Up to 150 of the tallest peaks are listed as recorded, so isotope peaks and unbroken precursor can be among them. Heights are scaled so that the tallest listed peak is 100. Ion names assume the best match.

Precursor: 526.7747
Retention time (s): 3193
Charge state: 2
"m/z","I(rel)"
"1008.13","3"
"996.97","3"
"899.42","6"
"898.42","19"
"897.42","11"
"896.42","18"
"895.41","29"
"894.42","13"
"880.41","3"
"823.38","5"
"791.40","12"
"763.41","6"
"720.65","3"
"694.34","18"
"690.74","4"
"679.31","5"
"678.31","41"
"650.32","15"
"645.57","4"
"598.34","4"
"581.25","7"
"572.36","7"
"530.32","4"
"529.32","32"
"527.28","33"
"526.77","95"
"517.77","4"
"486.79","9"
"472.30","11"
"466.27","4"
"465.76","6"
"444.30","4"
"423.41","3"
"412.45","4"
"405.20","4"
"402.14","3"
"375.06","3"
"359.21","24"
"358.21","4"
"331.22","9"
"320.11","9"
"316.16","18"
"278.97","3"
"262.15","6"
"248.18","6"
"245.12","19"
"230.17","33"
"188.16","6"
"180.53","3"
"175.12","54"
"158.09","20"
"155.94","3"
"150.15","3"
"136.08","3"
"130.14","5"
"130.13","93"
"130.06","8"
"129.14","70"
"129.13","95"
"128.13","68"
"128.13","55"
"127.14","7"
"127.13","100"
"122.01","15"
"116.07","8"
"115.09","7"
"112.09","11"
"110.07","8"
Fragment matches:
y1 +R: 175.12
y2 +S: 262.15
y5 +GC(mmts)L: 581.25
y6 +L: 694.34
b1 +(tmt)-E: 359.21
b2 +L: 472.30
b3 +G: 529.32
b4 +C(mmts): 678.31
b5 +L: 791.40
y1-NH3: 158.09
y2-NH3: 245.12
y3-NH3: 358.21
a1: 331.22
a2: 444.30
a4: 650.32
a5: 763.41
prec-H2O^2: 517.77
prec^2: 526.77
int LGC(mmts): 320.11
imm(R-NH3): 112.09
intact tag: 230.17
reporter: 127.13
reporter: 127.14
reporter: 128.13
reporter: 128.13
reporter: 129.13
reporter: 129.14
reporter: 130.13
reporter: 130.14
prec^2+i: 527.28
b3+i: 530.32
b4+i: 679.31
Rank 1: (tmt)-ELGC(mmts)LSR
Assignment confidence: 98%
Modifications: a TMT 6/10/11-plex tag on the N-terminus and methylthio (MMTS) blocking on C4 | Formula: C40[13C]4H78N11[15N]O13S2 | Theoretical neutral mass: 1051.5357 Da | Intensity explained: 79% | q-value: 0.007 | Source protein: SAMM50 sorting and assembly machinery component (SAMM50, G1TNW8) | Location: 234-240 | Organism: Oryctolagus cuniculus

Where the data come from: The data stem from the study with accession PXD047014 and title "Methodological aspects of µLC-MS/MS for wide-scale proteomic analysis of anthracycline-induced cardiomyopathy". Source organism: Oryctolagus cuniculus. The study tests whether microflow LC-MS/MS can replace nanoflow LC-MS/MS for deep TMT-based proteomics, applied to rabbit left ventricular myocardium from severe daunorubicin-induced cardiomyopathy. Three daunorubicin-treated and three saline control rabbits were TMT-labelled, pooled, and analysed after 1D or 2D (high-pH fractionation) separation. Sample conditions: strain: New Zealand White; material: left ventricular myocardium; tmt channels: daunorubicin-treated and saline control, 3 animals each. Enzymatic digestion was performed using trypsin. How were the spectra acquired? On Q Exactive, using HCD.